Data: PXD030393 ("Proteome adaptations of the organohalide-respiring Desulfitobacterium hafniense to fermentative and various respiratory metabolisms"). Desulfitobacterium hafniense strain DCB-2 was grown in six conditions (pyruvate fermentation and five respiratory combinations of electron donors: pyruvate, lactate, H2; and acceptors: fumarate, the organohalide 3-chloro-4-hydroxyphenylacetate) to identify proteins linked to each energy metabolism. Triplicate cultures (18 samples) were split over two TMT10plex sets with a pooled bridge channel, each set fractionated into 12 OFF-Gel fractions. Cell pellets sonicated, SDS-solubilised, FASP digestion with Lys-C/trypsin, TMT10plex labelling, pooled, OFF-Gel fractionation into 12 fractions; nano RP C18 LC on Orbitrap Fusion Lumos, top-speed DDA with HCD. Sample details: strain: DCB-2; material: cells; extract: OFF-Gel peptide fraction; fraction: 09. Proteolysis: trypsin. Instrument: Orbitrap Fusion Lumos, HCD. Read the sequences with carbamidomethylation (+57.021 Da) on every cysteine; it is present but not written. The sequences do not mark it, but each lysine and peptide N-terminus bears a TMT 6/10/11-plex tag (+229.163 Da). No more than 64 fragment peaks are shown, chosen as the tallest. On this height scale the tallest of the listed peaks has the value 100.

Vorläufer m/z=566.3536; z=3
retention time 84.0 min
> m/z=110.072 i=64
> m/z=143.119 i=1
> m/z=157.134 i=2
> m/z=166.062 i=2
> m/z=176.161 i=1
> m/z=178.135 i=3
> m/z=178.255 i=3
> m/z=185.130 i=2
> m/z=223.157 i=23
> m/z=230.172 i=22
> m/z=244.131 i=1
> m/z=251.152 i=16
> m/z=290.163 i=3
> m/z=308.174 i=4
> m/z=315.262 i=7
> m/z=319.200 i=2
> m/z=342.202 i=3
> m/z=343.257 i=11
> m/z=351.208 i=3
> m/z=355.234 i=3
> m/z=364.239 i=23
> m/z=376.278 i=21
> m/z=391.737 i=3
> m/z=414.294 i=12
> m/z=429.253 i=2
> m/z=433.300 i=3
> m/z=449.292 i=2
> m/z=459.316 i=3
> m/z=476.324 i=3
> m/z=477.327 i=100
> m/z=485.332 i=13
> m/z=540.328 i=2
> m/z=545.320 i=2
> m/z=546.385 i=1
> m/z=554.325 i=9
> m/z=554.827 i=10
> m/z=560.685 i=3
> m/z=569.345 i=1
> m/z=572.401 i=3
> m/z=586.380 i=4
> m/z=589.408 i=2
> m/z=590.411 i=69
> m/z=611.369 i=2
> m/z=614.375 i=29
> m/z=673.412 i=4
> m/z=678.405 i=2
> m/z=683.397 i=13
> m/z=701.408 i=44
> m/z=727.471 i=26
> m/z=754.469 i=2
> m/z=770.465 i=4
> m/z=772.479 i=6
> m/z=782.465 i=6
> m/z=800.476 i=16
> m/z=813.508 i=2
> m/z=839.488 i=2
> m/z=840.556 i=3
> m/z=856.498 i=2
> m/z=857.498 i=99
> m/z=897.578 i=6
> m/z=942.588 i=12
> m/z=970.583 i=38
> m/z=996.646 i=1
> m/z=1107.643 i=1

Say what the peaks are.
y1 at 376.278, y2 at 477.327, y3 at 590.411, y4 at 727.471, y4 2+ at 364.239, y5 at 840.556, y6 at 897.578, y6 2+ at 449.292, y7 at 996.646, b1 at 343.257, b2 at 414.294, b3 at 485.332, b4 at 614.375, b5 at 701.408, b6 at 800.476, b7 at 857.498, b8 at 970.583, b9 at 1107.643, b9 2+ at 554.325, y2-H2O at 459.316, y3-H2O at 572.401, y4-H2O 2+ at 355.234, b5-H2O at 683.397, b6-H2O at 782.465, b7-H2O at 839.488, b9-H2O 2+ at 545.320, a1 at 315.262, a4 at 586.380, a5 at 673.412, a6 at 772.479, a8 at 942.588, IH-CO internal at 223.157, SVG internal at 244.131, IH internal at 251.152, GIH internal at 308.174, Imm-H at 110.072, cleaved tag at 230.172, b9 2+ iso1 at 554.827

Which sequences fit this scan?
IAAESVGIHITK - very high